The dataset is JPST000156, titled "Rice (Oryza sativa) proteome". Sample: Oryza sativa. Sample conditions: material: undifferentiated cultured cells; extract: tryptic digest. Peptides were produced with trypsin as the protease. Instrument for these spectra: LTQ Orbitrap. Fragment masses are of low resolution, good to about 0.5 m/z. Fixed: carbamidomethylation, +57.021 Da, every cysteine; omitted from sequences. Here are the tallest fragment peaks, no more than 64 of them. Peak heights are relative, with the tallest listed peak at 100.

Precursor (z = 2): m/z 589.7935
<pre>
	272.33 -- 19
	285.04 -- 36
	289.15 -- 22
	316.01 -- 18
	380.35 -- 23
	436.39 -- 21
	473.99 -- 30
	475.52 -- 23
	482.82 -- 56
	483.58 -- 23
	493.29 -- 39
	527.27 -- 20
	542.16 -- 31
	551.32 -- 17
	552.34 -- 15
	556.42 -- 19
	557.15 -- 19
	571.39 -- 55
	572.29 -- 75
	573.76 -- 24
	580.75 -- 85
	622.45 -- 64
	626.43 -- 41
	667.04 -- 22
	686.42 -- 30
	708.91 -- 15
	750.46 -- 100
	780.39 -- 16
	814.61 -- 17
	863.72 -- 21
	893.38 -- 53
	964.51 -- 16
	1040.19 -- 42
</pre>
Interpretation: DVTLQEGFNR (near certain)
Mods: none; Molecular formula: C50H79N15O18; Theoretical neutral mass: 1177.5728 Da; Matched intensity: 49%; Bond coverage: 7 of 9; Measured neutral mass: 1177.572 Da; Order not shown by the fragments: D1-V2, N9-R10
Assignments:
<pre>
	272.33 -- 19 y2-17
	285.04 -- 36 unknown
	289.15 -- 22 y2
	316.01 -- 18 b3
	380.35 -- 23 unknown
	436.39 -- 21 y3
	473.99 -- 30 y8-18^2
	475.52 -- 23 unknown
	482.82 -- 56 y8^2
	483.58 -- 23 unknown
	493.29 -- 39 y4
	527.27 -- 20 unknown
	542.16 -- 31 unknown
	551.32 -- 17 unknown
	552.34 -- 15 unknown
	556.42 -- 19 unknown
	557.15 -- 19 b5
	571.39 -- 55 unknown
	572.29 -- 75 unknown
	573.76 -- 24 unknown
	580.75 -- 85 parent-18^2
	622.45 -- 64 y5
	626.43 -- 41 unknown
	667.04 -- 22 unknown
	686.42 -- 30 b6
	708.91 -- 15 unknown
	750.46 -- 100 y6
	780.39 -- 16 unknown
	814.61 -- 17 unknown
	863.72 -- 21 y7
	893.38 -- 53 unknown
	964.51 -- 16 y8
	1040.19 -- 42 unknown
</pre>